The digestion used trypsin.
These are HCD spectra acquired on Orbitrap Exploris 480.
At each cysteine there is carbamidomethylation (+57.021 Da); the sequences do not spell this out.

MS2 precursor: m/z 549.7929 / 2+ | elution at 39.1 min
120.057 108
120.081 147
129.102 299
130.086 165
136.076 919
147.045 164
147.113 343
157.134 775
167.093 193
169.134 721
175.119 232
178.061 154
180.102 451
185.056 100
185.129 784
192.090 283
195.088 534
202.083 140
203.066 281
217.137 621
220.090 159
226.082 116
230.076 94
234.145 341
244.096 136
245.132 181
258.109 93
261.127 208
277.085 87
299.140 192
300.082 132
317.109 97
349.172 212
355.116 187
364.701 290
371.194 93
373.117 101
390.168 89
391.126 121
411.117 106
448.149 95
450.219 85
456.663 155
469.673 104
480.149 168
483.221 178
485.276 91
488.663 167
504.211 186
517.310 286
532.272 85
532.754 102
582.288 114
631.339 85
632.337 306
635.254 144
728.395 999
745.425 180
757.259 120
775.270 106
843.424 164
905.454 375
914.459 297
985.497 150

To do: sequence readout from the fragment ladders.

Precursor m/z 549.7929 at 2+ works out to 1097.571 Da neutral mass.

With water plus a proton (19.018) as the starting point, the y ladder from the C-terminus reads:
y1 147.113: +128.095 = K
y? 631.339: +484.226 = residues not identified by this step
y? 728.395: +97.056 = P
y? 843.424: +115.029 = D
y? 914.459: +71.035 = A
y? 985.497: +71.038 = A
Subtract the last y ion from the whole peptide (MH+): 113.08 = L/I

The b-ion series, read from the N-terminus, with a start of 1.007 (one proton):
b2 185.129: +184.122 = a gap that fits A + L/I (order open)
b? 371.194: +186.065 = a gap that fits W, or A + D, or E + G (order open)

Sequence with mass gaps: LAADP<gap 484.226>K. Leu and Ile weigh the same, so both are written L.

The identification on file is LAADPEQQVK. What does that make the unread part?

EQQV weighs 484.228, for the gap of 484.226.
Whole peptide: calculated 1097.572 Da, measured 1097.571.

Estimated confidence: 99%
Fragment annotation: y1-H2O = 129.10; y1-NH3 = 130.09; y1 = 147.11; a2 = 157.13; b2 = 185.13; internal AAD = 258.11; y6(2+) = 364.70; b4 = 371.19; internal PEQQ = 483.22; y4-NH3 = 485.28; internal PEQQV = 582.29; y5 = 631.34; y6 = 728.40; y7 = 843.42; y8 = 914.46; y9 = 985.50